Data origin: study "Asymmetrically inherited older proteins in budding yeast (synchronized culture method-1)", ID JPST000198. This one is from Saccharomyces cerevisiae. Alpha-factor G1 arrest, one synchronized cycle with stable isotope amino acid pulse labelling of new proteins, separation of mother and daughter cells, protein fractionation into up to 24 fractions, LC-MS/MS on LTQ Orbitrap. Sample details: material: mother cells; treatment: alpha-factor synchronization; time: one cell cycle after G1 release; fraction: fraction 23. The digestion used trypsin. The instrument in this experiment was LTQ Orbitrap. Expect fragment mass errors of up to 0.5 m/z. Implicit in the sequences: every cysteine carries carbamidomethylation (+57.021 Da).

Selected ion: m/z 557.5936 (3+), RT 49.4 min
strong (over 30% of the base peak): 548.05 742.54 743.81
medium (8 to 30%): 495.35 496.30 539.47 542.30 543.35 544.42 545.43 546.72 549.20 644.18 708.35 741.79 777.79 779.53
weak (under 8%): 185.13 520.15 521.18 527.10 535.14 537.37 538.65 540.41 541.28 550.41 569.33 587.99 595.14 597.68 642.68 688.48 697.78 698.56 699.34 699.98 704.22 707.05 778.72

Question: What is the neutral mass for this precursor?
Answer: It is 1669.759 Da, since (m/z − 1.00728) × 3 gives that value.

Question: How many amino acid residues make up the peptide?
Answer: 14 residues.

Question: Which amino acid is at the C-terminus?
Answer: R = arginine.

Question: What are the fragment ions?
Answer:
- b2, 185.13
- y12^3, 496.30
- y10^2, 644.18
- y5, 688.48
- b6, 704.22
- y11^2, 708.35
- y12^2, 743.81
- y13^2, 779.53

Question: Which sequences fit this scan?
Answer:
1. IAAQCCHAALSCFR[Label:13C(6)], almost certain

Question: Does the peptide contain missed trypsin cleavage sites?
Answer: Zero.

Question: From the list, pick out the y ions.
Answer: y5, y10, y11, y12 and y13.

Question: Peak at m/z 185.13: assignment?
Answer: m/z 185.13 corresponds to b2, i.e. the first 2 residues (IA), charge 1+.